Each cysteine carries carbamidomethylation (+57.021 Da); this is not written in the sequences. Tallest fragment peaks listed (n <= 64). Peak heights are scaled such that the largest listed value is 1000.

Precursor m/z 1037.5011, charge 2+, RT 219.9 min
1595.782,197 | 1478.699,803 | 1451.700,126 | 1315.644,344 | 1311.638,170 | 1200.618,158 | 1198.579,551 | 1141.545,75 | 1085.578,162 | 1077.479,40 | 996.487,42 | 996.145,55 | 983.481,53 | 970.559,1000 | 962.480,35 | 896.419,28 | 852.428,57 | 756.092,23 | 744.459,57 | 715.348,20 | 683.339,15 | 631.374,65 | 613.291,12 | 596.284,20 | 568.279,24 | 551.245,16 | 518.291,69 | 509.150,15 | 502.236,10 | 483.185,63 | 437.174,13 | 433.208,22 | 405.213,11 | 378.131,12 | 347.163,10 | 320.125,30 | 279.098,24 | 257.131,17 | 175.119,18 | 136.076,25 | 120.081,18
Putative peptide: VAM(ox)IGSGMIGGTMGYLCALR, uncertain, 45%; alternatively VAMIGSGM(ox)IGGTMGYLCALR, uncertain, 45%
Localization is not certain.
From protein: L-lactate dehydrogenase (BN1205_023290, A0A0F7UY31)
Residues: 12-31
Organism: Toxoplasma gondii
What each peak is under the best match: 136.08 (imm(Y)); 175.12 (y1); 502.24 (y4-NH3); 852.43 (y7); 983.48 (y8); 1141.55 (y10); 1198.58 (y11); 1311.64 (y12)
Likely also present: YDFGIYDDDPEIITLER, 2+, precursor 1037.49. Ions: 279.10 (b2); 483.19 (b4); 518.29 (y4); 631.37 (y5); 744.46 (y6); 970.56 (y8); 1085.58 (y9); 1315.64 (y11); 1478.70 (y12)

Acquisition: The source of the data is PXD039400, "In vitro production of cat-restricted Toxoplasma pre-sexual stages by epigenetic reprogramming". The study covers Homo sapiens and Toxoplasma gondii RH. Sample details: strain: RH AP2XII-1 mAID / AP2XI-2 mAID; material: infected human foreskin fibroblast cells; genotype: AP2XII-1 and AP2XI-2 conditional double knockdown (auxin-inducible degron); treatment: indole-3-acetic acid (AP2 depletion); time: 48 h; medium: DMEM with 10% fetal bovine serum. The digest was prepared with trypsin. Spectra were acquired on Q Exactive HF.